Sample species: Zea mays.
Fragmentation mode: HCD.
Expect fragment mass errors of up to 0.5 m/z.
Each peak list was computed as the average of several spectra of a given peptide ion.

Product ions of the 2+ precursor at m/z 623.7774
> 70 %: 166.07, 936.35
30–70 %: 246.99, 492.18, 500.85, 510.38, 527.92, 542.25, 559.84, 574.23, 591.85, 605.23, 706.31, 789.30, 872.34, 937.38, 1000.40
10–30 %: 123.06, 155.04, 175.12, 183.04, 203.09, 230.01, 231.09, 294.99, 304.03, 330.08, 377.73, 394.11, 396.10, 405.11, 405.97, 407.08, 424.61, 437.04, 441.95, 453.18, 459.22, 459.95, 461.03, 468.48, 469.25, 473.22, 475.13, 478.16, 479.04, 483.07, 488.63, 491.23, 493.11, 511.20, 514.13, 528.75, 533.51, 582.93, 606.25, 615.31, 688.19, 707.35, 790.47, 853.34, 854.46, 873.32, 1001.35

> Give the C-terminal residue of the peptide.
Arginine [R].

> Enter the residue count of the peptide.
10 amino acid residues.

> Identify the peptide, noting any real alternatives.
VM(ox)M(ox)M(ox)TLSTER - 0.99

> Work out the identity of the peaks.
706.31: y6+; 492.18: y4+; 574.23: y9++; 605.23: y5+; 246.99: b2+; 1000.40: y8+; 500.85: y8++; 175.12: y1+; 853.34: y7+; 1001.35: y8+ M+1; 707.35: y6+ M+1; 405.11: y3+; 493.11: y4+ M+1; 394.11: b3+; 606.25: y5+ M+1; 304.03: y2+; 475.13: y4-NH3+

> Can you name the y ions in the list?
y1, y2, y3, y4, y5, y6, y7, y8 and y9.

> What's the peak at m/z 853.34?
m/z 853.34 corresponds to y7+, i.e. the last 7 residues (MTLSTER), charge 1+.

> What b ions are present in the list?
b2 and b3.